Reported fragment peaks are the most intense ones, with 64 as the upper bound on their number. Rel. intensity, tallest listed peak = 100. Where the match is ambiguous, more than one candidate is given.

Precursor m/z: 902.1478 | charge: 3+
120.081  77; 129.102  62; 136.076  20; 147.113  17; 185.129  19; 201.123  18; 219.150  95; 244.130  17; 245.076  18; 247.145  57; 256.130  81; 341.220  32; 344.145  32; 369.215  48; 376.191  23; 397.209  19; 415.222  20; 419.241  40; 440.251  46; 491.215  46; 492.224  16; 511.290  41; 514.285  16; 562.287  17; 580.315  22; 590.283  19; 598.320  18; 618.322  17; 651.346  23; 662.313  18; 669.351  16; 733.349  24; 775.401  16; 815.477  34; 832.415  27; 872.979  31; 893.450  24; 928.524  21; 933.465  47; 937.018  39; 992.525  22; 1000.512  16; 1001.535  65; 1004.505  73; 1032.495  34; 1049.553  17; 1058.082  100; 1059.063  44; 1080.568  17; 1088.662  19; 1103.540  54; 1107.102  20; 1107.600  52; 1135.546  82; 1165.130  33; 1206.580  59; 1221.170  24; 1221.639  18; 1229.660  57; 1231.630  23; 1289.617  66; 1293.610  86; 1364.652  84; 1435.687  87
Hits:
  FVEDVLEQDGIELETLAQKKPFR 90%
Molecular formula: C122H194N30O39
Precursor mass error: +3.6 ppm
Share of listed intensity explained: 38%
Backbone bonds with an ion: 10 of 22
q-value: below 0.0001
Taxon: Methanococcus maripaludis
Neutral mass: 2703.422 Da
Stretches of unproven order: F1-V2, G10-E14, T15-K20, P21-R23
Labelled peaks:
m/z 419.241: y3
m/z 1088.662: y9
m/z 815.477: y14^2+
m/z 872.979: y15^2+
m/z 937.018: y16^2+
m/z 1001.535: y17^2+
m/z 1058.082: y18^2+
m/z 1107.600: y19^2+
m/z 1165.130: y20^2+
m/z 1229.660: y21^2+
m/z 247.145: b2
m/z 376.191: b3
m/z 491.215: b4
m/z 590.283: b5
m/z 832.415: b7
m/z 992.525: y17-H2O^2+
m/z 1049.553: y18-NH3^2+
m/z 219.150: a2
m/z 562.287: a5
m/z 344.145: int(VED)
m/z 415.222: int(ETLA)
m/z 120.081: Imm-F
Another precursor seems to contribute: SPAIAASAMATVDELSGGR, charge 2, m/z 902.45; its peaks: b3 256.130, b4 369.215, b5 440.251, b6 511.290, b7 598.320, y6 618.322, y7 733.349, y9 933.465, y10 1004.505, y11 1135.546, y12 1206.580, y13 1293.610, y14 1364.652, y15 1435.687

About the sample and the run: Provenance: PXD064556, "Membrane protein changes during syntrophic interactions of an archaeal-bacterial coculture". The study's record names Nitratidesulfovibrio vulgaris str. Hildenborough and Methanococcus maripaludis S2. Experimental condition: treatment: monoculture; material: whole cells; medium: CCMA medium, anaerobic, 37 °C; time: stationary phase. Cleaved with trypsin. Run on Orbitrap Exploris 480, fragmented with HCD.